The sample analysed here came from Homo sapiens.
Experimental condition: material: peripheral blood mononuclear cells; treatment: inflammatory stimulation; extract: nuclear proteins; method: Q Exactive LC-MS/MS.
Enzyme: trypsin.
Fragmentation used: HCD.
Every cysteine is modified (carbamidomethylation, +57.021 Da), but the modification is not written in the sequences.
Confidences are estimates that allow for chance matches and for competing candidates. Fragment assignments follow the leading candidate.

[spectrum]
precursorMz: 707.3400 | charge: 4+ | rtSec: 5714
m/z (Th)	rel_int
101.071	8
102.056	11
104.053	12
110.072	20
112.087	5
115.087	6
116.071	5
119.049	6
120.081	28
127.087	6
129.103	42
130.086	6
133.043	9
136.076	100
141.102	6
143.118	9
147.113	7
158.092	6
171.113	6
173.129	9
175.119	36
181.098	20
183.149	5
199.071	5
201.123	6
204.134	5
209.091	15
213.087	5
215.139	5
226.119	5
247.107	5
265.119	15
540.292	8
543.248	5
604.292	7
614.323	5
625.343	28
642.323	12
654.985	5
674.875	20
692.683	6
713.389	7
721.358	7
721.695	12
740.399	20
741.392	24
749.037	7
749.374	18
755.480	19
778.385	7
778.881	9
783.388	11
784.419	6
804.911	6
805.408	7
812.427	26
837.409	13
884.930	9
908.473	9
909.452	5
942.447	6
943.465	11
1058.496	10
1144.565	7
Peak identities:
  175.119 y1
  540.292 y10++
  625.343 y12++
  674.875 y13++
  740.399 y14++
  804.911 y15++
  884.930 y16++
  942.447 y17++
  543.248 b5
  642.323 b6
  741.392 b7
  812.427 b8
  943.465 b9
  1058.496 b10
  158.092 y1-NH3
  614.323 y6-H2O
  908.473 y8-NH3
  102.056 immonium E
  104.053 immonium M
  110.072 immonium H
  112.087 immonium R-NH3
  133.043 immonium C(cam)
  805.408 y15++ iso1
Putative peptide: [Acetyl]-AGSREVVAMDCEMVGLGPHRESGLAR
Probability: 90%
PTMs: acetylation on the N-terminus
Monoisotopic mass: 2825.3371 Da
Precursor error: -2.2 ppm
Cleavages seen: 12 of 25
Protein: Interferon-stimulated gene 20 kDa protein (ISG20, Q96AZ6)
Protein's organism: Homo sapiens
Residues whose order the peaks leave open: A1-E5, G15-L16, G17-A25